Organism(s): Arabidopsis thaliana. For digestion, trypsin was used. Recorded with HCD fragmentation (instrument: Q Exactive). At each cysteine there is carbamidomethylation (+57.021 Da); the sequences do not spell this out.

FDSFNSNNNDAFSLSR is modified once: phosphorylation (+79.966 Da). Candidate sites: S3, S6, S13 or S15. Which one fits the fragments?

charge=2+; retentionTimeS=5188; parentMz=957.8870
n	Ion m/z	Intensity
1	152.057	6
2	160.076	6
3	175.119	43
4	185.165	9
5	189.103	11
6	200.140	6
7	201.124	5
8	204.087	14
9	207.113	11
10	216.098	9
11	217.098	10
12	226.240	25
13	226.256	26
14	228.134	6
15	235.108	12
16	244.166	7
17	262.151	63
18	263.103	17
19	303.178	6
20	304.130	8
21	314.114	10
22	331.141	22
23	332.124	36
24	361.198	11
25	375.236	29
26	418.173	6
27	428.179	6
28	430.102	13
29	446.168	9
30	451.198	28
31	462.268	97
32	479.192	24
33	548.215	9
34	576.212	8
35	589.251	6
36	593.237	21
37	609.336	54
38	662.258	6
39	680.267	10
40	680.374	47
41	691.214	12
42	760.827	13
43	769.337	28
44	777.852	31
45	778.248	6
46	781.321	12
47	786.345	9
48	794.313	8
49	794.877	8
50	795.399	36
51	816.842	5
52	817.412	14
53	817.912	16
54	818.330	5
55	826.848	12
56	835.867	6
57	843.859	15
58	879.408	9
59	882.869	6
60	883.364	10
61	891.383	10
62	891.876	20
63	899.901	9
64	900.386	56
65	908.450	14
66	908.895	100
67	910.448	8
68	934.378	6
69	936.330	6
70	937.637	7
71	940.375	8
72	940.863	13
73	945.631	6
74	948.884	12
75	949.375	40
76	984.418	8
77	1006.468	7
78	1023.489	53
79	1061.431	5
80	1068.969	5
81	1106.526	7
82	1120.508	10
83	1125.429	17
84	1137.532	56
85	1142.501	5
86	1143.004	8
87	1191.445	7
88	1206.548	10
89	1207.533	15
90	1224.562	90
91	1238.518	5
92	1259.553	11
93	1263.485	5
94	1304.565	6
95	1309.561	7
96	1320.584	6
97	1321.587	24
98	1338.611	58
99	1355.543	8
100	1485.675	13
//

On the basis of y11 at 1224.562, y12 at 1338.611 and y13 at 1485.675, the site that fits is S3, not S6. What is seen for y4 at 462.268, y11 at 1224.562 and y12 at 1338.611 fits S3 and does not fit S13. Fits S3, not S15: y2 at 262.151, y4 at 462.268 and y11 at 1224.562. The site turns out to be S3: FDS[Phospho]FNSNNNDAFSLSR.

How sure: 0.99
Fragment assignments: 908.895 [prec-H3PO4++]; 462.268 [y4]; 1224.562 [y11]; 262.151 [y2]; 1338.611 [y12]; 1137.532 [y10]; 609.336 [y5]; 1023.489 [y9]; 680.374 [y6]; 175.119 [y1]; 949.375 [prec-NH3++]; 795.399 [y7]; 332.124 [b3-H3PO4]; 777.852 [y14-H3PO4++]; 375.236 [y3]; 1321.587 [y12-NH3]; 479.192 [b4-H3PO4]; 593.237 [b5-H3PO4]; 263.103 [b2]; 1207.533 [y11-NH3]; 1485.675 [y13]; 430.102 [b3]; 948.884 [prec-H2O++]; 235.108 [a2]; 826.848 [y14++]; 691.214 [b5]; 680.267 [b6-H3PO4]; 1120.508 [y10-NH3]; 1206.548 [y11-H2O]; 1355.543 [b12-H3PO4]; 794.313 [b7-H3PO4]; 1006.468 [y9-NH3]; 1320.584 [y12-H2O]; 778.248 [b6]; 201.124 [int SL]; 818.330 [y14-NH3++]